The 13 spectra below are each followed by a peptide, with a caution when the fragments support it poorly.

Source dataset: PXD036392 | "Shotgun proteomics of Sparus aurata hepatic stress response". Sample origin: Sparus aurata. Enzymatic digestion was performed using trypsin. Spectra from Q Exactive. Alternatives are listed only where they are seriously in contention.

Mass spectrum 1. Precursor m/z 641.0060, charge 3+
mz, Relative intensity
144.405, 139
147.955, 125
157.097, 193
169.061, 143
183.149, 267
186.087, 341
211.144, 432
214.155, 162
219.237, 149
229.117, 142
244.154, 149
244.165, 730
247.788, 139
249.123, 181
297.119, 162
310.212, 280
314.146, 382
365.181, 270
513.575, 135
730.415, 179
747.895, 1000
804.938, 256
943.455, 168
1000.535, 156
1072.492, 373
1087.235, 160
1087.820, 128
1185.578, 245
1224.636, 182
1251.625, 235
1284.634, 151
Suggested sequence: ANQLPLVIEFTEQTAPK, carrying a sodium ion in place of a proton (+21.982 Da) at an undetermined site
Est. probability: 0.90
Annotated peaks: {"y2": 244.165, "y8": 943.455, "y9": 1072.492, "y10": 1185.578, "y11": 1284.634, "y13²⁺": 747.895, "b2": 186.087, "b3": 314.146, "b2-NH3": 169.061, "b3-NH3": 297.119, "internal LP-CO": 183.149, "internal LP": 211.144, "internal FT": 249.123, "internal PLV": 310.212}

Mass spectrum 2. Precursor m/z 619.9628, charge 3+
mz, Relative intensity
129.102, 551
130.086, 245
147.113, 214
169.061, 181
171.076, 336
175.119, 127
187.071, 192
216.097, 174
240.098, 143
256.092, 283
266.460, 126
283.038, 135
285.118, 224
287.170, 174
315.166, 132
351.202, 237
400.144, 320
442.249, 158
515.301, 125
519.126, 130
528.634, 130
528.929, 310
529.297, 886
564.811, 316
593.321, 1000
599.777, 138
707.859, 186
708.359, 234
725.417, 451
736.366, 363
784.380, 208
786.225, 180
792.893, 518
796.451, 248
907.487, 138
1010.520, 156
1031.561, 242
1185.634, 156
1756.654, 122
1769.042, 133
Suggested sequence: EGSP(ox)GNDGPP(ox)GRP(ox)GIAGFK
Est. probability: 0.75
Annotated peaks: {"y1": 147.113, "y3": 351.202, "y10": 1031.561, "y11²⁺": 564.811, "y12": 1185.634, "y12²⁺": 593.321, "y14²⁺": 707.859, "y15²⁺": 736.366, "y16²⁺": 792.893, "y16³⁺": 528.929, "b2": 187.071, "y1-H2O": 129.102, "y1-NH3": 130.086, "y16-NH3²⁺": 784.380, "b2-H2O": 169.061, "b3-H2O": 256.092, "internal P(ox)G": 171.076, "internal P(ox)GN": 285.118, "internal P(ox)GND": 400.144, "y14²⁺ 13C": 708.359}

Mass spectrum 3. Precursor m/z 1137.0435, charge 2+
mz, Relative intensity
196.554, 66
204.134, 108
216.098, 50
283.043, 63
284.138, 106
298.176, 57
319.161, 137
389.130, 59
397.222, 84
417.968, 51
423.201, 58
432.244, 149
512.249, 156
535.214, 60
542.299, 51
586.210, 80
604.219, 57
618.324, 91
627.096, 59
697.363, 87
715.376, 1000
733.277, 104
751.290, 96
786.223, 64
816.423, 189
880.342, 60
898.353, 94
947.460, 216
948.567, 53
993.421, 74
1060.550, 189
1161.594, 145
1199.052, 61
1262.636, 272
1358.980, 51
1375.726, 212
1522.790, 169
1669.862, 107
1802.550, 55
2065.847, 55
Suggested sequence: DTN(deam)GSQFFITTIMTPWLDGK
Est. probability: 0.95
Monoisotopic mass: 2272.0722 Da | Backbone bonds with an ion: 14 of 19 | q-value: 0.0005 | Stretches of unproven order: D1-G4, S5-Q6, G19-K20
Annotated peaks: {"y2": 204.134, "y3": 319.161, "y4": 432.244, "y5": 618.324, "y6": 715.376, "y7": 816.423, "y8": 947.460, "y9": 1060.550, "y10": 1161.594, "y11": 1262.636, "y12": 1375.726, "y13": 1522.790, "y14": 1669.862, "b4": 389.130, "b6": 604.219, "b7": 751.290, "b8": 898.353, "y6-H2O": 697.363, "b6-H2O": 586.210, "b7-H2O": 733.277, "b8-H2O": 880.342, "b9-H2O": 993.421, "internal SQ": 216.098, "internal PW": 284.138, "internal PWL": 397.222, "internal QFF": 423.201, "internal PWLD": 512.249}

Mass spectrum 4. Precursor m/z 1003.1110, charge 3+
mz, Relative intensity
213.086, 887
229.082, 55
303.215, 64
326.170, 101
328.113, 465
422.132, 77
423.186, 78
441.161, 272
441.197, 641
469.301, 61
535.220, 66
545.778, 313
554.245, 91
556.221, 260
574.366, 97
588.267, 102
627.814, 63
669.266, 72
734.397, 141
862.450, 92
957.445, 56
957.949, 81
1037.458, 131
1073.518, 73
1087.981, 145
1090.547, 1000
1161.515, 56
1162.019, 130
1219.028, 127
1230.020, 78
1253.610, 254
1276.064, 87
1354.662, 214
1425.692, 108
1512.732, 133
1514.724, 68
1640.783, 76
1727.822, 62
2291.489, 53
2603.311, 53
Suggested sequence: MADAELDFQ(deam)TGDAGASATYPMQC(cam)SALRK at M+1
Est. probability: 0.65
Not ruled out: MADAELDFQTGDAGASATYPMQC(cam)SALRK at M+2 (prob. 0.25)
A deamidated peptide is hard to tell from a heavier isotope of the unmodified one.
Annotated peaks (best match): {"y2": 303.215, "y5": 574.366, "y6": 734.397, "y7": 862.450, "y9": 1090.547, "y9²⁺": 545.778, "y10": 1253.610, "y11": 1354.662, "y12": 1425.692, "y13": 1512.732, "y15": 1640.783, "y9-NH3": 1073.518, "internal SATY": 423.186}

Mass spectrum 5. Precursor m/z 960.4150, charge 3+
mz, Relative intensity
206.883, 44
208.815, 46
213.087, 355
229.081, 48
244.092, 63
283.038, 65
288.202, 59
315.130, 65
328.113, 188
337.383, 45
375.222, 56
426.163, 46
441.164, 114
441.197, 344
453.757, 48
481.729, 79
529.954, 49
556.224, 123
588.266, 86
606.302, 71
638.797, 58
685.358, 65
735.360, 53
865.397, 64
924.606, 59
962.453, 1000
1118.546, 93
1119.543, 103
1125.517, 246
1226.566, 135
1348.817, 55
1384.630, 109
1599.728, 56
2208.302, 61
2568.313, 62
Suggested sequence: MADAELDFQ(deam)TGDAGASATYPMQC(cam)SALR at M+1
Est. probability: 0.80
Not ruled out: MADAELDFQTGDAGASATYPMQC(cam)SALR at M+2 (prob. 0.10)
A deamidated peptide is hard to tell from a heavier isotope of the unmodified one.
Annotated peaks (best match): {"y2": 288.202, "y5": 606.302, "y7": 865.397, "y8": 962.453, "y8²⁺": 481.729, "y9": 1125.517, "y10": 1226.566, "y12": 1384.630, "internal GDA": 244.092, "internal DAGA": 315.130}

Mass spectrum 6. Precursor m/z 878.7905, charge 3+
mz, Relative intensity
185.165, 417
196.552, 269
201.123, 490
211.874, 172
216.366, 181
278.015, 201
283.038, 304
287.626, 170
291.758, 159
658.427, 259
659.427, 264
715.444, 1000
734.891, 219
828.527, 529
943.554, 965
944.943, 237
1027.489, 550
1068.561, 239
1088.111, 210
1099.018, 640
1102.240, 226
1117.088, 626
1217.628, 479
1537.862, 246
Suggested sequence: TVSNPSVTVEDAVEQIDIGGVTLLR with a sodium ion in place of a proton (+21.982 Da); the site is not settled
Est. probability: 0.40
Annotated peaks: {"y6": 658.427, "y7": 715.444, "y8": 828.527, "y9": 943.554, "y20²⁺": 1068.561, "y21²⁺": 1117.088, "y23²⁺": 1217.628, "b2": 201.123}

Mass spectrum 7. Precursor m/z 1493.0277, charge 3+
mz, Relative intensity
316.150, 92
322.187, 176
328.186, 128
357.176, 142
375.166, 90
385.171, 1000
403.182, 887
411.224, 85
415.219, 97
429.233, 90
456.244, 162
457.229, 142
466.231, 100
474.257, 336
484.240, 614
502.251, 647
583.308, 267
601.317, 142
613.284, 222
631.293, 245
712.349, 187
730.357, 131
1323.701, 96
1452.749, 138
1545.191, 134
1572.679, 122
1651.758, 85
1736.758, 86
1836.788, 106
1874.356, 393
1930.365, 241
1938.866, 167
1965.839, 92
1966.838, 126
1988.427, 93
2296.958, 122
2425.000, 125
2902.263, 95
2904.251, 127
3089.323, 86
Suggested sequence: VSDTVVEPYNATLSVHQLLENTDETFCIDNEALYDICFR
Est. probability: 0.60
Annotated peaks: {"y2": 322.187, "y24": 2902.263, "y28²⁺": 1651.758, "y32²⁺": 1874.356, "y33²⁺": 1938.866, "y34²⁺": 1988.427, "b4": 403.182, "b5": 502.251, "b6": 601.317, "b7": 730.357, "y10-H2O²⁺": 613.284, "y33-NH3²⁺": 1930.365, "b4-H2O": 385.171, "b5-H2O": 484.240, "b6-H2O": 583.308, "b7-H2O": 712.349, "a5": 474.257, "internal DTV": 316.150, "internal VVE": 328.186, "internal LEN": 357.176, "internal PYN": 375.166, "internal DTVV": 415.219, "internal TVVE": 429.233}

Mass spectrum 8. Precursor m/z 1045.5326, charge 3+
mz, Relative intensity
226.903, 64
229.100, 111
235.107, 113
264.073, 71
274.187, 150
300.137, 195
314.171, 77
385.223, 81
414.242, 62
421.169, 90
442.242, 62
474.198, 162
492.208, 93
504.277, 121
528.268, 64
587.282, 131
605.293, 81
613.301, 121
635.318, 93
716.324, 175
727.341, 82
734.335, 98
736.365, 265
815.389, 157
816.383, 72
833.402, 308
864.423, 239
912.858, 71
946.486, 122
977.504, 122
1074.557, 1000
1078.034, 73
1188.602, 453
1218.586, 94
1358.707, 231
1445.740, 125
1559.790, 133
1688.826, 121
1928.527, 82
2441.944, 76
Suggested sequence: SFADALEVIPM(ox)ALAENSGLNPIQTMTEVR at M+1
Est. probability: 0.70
Not ruled out: SFADALEVIP(ox)MALAENSGLNPIQTMTEVR at M+1 (prob. 0.20)
The site of the modification is ambiguous.
Annotated peaks (best match): {"y2": 274.187, "y4": 504.277, "y5": 635.318, "y6": 736.365, "y7": 864.423, "y8": 977.504, "y9": 1074.557, "y10": 1188.602, "y12": 1358.707, "y14": 1559.790, "b2": 235.107, "b4": 421.169, "b5": 492.208, "b6": 605.293, "b7": 734.335, "b8": 833.402, "b9": 946.486, "b14": 1445.740, "b16": 1688.826, "b5-H2O": 474.198, "b6-H2O": 587.282, "b7-H2O": 716.324, "b8-H2O": 815.389, "internal ALE": 314.171}

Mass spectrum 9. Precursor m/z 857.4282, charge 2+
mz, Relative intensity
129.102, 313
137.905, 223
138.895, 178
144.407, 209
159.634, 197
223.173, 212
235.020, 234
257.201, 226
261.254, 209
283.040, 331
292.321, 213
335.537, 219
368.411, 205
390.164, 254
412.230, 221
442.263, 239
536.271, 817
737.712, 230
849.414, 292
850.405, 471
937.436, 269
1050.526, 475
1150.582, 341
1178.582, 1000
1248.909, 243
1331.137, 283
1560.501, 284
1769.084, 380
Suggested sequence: (fo)-INRPPEDSIQPYEK
Est. probability: 0.30
Annotated peaks: {"y4": 536.271, "b3": 412.230, "b7": 850.405, "b8": 937.436, "b9": 1050.526, "b10": 1178.582, "y1-H2O": 129.102, "a10": 1150.582, "internal PYE": 390.164}

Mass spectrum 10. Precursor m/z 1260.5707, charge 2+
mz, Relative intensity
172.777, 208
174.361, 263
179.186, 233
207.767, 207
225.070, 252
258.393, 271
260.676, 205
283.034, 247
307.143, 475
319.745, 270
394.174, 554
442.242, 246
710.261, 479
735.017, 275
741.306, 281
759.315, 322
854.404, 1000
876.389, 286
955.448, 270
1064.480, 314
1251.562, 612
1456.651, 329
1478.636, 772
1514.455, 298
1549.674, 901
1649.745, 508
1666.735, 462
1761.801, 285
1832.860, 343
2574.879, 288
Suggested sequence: unassigned

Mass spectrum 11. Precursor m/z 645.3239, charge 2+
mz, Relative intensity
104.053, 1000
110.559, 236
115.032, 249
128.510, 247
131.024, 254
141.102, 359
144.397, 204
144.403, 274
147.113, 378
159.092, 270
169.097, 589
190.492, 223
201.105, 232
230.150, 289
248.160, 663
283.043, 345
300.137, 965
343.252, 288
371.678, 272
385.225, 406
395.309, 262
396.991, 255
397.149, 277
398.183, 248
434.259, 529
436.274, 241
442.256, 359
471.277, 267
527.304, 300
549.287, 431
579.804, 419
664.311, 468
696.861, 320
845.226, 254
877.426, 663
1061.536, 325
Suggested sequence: MPAINVN(deam)DSVTK
Est. probability: 0.98
Monoisotopic mass: 1288.6333 Da | Backbone bonds with an ion: 9 of 11 | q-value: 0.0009 | Stretches of unproven order: N5-V6, S9-V10
Annotated peaks: {"y1": 147.113, "y2": 248.160, "y4": 434.259, "y5": 549.287, "y6": 664.311, "y8": 877.426, "y10": 1061.536, "y11²⁺": 579.804, "b3": 300.137, "y2-H2O": 230.150, "a2": 201.105, "internal PA-CO": 141.102, "internal PA": 169.097, "M immonium": 104.053}

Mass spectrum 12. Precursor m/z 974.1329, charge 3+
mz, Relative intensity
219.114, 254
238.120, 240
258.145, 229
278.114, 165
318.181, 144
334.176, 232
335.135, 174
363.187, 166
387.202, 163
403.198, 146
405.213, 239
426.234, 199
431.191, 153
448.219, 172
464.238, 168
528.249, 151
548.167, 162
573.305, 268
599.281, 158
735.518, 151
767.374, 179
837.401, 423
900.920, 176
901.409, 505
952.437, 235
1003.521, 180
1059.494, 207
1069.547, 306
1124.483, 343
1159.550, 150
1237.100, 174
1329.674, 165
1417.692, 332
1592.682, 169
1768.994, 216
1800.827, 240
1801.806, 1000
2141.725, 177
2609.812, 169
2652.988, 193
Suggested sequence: IGYNPASVAFVPISGWHGDN(deam)MLETSEK
Est. probability: 0.90
Monoisotopic mass: 2919.3749 Da | Backbone bonds with an ion: 8 of 26 | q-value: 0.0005 | Stretches of unproven order: I1-Y3, P5-V11, P12-H17, G18-D19, M21-E23, S25-K27
Annotated peaks: {"y3": 363.187, "y4": 464.238, "y7": 837.401, "y8": 952.437, "y10": 1124.483, "y16": 1801.806, "y16²⁺": 901.409, "y23²⁺": 1237.100, "b3": 334.176, "b4": 448.219, "y2-H2O": 258.145, "b4-NH3": 431.191, "b5-NH3": 528.249, "b6-NH3": 599.281, "internal AF": 219.114, "internal YN": 278.114, "internal VAF": 318.181, "internal GYN": 335.135, "internal SVAF": 405.213, "internal PASVA": 426.234, "internal PASVAF": 573.305}

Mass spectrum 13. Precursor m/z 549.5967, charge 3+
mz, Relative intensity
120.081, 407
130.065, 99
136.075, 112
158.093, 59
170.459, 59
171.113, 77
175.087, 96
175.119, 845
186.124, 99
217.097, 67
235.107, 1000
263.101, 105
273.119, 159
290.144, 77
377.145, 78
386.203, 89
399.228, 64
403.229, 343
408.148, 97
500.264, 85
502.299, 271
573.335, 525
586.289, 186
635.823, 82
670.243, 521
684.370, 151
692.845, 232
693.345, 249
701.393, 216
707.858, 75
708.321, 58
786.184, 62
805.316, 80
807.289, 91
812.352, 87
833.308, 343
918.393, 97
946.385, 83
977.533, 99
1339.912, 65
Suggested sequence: DFNVGDYIQAVLDR + a sodium ion in place of a proton (+21.982 Da) (site open)
Est. probability: 0.90
Annotated peaks: {"y1": 175.119, "y2": 290.144, "y3": 403.229, "y4": 502.299, "y5": 573.335, "y6": 701.393, "y8": 977.533, "y10²⁺": 586.289, "y11²⁺": 635.823, "y12²⁺": 692.845, "b2": 263.101, "b3": 377.145, "b6": 670.243, "b7": 833.308, "b8": 946.385, "y1-NH3": 158.093, "y2-NH3": 273.119, "y3-NH3": 386.203, "y6-NH3": 684.370, "y7-NH3²⁺": 399.228, "a2": 235.107, "a7": 805.316, "a8": 918.393, "internal AV": 171.113, "internal NVGD(na)": 408.148, "F immonium": 120.081, "Y immonium": 136.075, "y12²⁺ 13C": 693.345}